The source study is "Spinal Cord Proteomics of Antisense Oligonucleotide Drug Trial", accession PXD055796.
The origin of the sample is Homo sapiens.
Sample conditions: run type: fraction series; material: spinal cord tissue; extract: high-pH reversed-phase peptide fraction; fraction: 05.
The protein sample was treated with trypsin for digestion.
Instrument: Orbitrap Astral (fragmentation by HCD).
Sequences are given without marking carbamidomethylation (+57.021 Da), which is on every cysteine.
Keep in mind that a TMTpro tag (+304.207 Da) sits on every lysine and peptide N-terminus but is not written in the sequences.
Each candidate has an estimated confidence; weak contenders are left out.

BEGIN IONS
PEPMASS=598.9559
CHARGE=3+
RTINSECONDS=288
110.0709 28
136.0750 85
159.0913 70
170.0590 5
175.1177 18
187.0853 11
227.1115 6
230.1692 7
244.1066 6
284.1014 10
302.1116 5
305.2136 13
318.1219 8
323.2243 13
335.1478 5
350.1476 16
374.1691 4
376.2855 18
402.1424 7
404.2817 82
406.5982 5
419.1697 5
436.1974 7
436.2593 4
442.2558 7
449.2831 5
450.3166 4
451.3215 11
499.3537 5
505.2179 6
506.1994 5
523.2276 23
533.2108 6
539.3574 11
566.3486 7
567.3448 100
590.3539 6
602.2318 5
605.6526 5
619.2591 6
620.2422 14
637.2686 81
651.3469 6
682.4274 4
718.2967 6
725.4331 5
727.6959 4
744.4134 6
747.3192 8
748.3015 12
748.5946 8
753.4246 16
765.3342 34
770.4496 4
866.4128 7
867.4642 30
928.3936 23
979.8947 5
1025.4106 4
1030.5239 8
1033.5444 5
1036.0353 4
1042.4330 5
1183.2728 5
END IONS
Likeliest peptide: VYWNYQNSTCR - 99%
Modifications: only the fixed ones; Chemical formula: C73[13C]7H116N20[15N]2O23S; Theoretical neutral mass: 1793.8480 Da; Precursor mass error: -1.2 ppm; Intensity explained: 75%; Residues whose order the peaks leave open: none
Assigned peaks: [(175.1177, "y1"), (335.1478, "y2"), (436.1974, "y3"), (523.2276, "y4"), (637.2686, "y5"), (765.3342, "y6"), (928.3936, "y7"), (1042.4330, "y8"), (404.2817, "b1"), (567.3448, "b2"), (753.4246, "b3"), (867.4642, "b4"), (1030.5239, "b5"), (318.1219, "y2-NH3"), (419.1697, "y3-NH3"), (505.2179, "y4-H2O"), (506.1994, "y4-NH3"), (619.2591, "y5-H2O"), (620.2422, "y5-NH3"), (747.3192, "y6-H2O"), (748.3015, "y6-NH3"), (1025.4106, "y8-NH3"), (376.2855, "a1"), (539.3574, "a2"), (725.4331, "a3"), (350.1476, "YW internal"), (136.0750, "imm Y"), (159.0913, "imm W"), (305.2136, "whole tag")]